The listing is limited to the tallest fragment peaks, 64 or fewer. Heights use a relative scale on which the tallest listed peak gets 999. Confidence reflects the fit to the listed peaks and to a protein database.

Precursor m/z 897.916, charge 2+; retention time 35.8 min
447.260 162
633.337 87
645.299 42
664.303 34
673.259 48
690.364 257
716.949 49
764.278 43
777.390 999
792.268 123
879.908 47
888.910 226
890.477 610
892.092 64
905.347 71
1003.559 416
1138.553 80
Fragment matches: none
Putative IDs: no confident match
Observed mass: 1793.817 Da

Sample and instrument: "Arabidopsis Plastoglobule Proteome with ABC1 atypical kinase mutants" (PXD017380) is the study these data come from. Species sampled: Arabidopsis thaliana. The protease here was trypsin. MS instrument: Q Exactive.